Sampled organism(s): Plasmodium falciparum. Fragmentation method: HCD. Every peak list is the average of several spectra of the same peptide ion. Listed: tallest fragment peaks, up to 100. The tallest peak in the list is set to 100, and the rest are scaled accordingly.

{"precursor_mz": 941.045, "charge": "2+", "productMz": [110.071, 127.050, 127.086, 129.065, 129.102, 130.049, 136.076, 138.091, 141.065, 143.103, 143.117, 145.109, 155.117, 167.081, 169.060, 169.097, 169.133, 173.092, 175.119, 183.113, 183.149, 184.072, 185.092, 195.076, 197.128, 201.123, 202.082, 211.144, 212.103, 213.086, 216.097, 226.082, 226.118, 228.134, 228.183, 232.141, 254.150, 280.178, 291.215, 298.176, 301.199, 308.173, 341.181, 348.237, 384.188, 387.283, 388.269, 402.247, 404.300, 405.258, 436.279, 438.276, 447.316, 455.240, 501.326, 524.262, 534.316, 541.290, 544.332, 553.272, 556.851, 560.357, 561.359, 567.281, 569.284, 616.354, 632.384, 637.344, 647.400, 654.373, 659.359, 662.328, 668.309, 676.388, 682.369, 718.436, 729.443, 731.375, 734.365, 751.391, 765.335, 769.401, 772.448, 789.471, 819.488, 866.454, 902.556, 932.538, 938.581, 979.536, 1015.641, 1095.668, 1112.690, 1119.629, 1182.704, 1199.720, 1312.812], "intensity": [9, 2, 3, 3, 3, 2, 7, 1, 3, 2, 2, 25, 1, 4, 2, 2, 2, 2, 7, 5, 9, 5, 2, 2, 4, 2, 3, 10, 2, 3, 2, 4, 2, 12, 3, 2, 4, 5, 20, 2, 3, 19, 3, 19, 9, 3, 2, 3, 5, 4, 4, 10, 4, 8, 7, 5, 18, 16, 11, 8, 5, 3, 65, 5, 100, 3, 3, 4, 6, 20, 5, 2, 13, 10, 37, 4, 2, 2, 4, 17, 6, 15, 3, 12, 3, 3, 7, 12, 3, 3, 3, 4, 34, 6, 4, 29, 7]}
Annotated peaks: {"y1 +R": 175.119, "y2 +K[iTRAQ4plex]": 447.316, "y3 +N": 561.359, "y4 +D": 676.388, "y5 +I": 789.471, "y6 +I": 902.556, "y7 +L": 1015.641, "y8 +P": 1112.690, "y8 2+": 556.851, "y9 +S": 1199.720, "y10 +I": 1312.812, "b1 +[iTRAQ4plex]-Y": 308.173, "b2 +F": 455.240, "b3 +N": 569.284, "b4 +I": 682.369, "b5 +S": 769.401, "b6 +P": 866.454, "b7 +L": 979.536, "y3-NH3": 544.332, "y4-NH3": 659.359, "y5-NH3": 772.448, "y8-NH3": 1095.668, "y9-NH3": 1182.704, "b5-H2O": 751.391, "a1": 280.178, "a3": 541.290, "a4": 654.373, "p-NH3 2+": 932.538, "internal SP-H2O": 167.081, "internal IS-H2O": 183.113, "internal PL-CO": 183.149, "internal SP": 185.092, "internal IS": 201.123, "internal PL": 211.144, "internal NI": 228.134, "internal ISP": 298.176, "Imm-Y": 136.076, "whole tag": 145.109}
Match: [iTRAQ4plex]-YFNISPLIIDNK[iTRAQ4plex]R
How sure: confident
Mods: an iTRAQ 4-plex tag on the N-terminus and an iTRAQ 4-plex tag on K12; Elemental formula: C82[13C]6H141N21[15N]2O22; Intensity explained: 67%; Order not fixed by the main ion series: none